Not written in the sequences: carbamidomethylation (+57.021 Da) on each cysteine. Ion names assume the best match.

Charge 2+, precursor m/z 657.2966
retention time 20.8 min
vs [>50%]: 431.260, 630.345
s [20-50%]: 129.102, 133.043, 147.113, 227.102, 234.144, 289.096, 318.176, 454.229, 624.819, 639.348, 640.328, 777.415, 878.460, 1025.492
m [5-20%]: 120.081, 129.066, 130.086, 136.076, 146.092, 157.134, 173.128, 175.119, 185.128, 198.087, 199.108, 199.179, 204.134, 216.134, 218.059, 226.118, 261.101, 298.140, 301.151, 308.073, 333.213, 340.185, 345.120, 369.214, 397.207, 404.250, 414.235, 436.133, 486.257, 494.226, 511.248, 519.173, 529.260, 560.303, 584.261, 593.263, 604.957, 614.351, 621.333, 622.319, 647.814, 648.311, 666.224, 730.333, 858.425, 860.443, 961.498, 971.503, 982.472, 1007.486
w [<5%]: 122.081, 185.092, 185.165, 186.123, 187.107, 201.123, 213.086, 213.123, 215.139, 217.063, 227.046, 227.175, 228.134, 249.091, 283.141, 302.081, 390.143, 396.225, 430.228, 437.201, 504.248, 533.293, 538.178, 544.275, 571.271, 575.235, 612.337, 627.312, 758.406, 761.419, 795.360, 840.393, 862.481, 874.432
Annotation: 147.113: y1 +K, 234.144: y2 +S, 333.213: y3 +V, 404.250: y4 +A, 533.293: y5 +E, 630.345: y6 +P, 777.415: y7 +F, 878.460: y8 +T, 1025.492: y9 +M[+15.9949], 593.263: y10(2+) +C, 129.066: b2 +AG, 289.096: b3 +C, 436.133: b4 +M[+15.9949], 129.102: y1-18, 130.086: y1-17, 216.134: y2-18, 612.337: y6-18, 860.443: y8-18, 961.498: y9-64, 1007.486: y9-18, 504.248: y9-18(2+), 584.261: y10-18(2+), 519.173: b5-18, 261.101: a3, 298.140: int. PEA, 397.207: int. PEAV, 120.081: imm(F), 133.043: imm(C(cam))
Sequence: AGCM[+15.9949]TFPEAVSK
Confidence in the match: confident, 99%
Modified residues: oxidation on M4; Elemental formula: C55H88N14O19S2; Monoisotopic mass: 1312.5792 Da; Error: -0.4 ppm; Explained intensity: 46%; Bonds covered: 10 of 11; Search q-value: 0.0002; Measured neutral mass: 1312.579 Da; Order not shown by the fragments: A1-G2

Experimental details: Cleaved with trypsin. Fragmentation was done with HCD.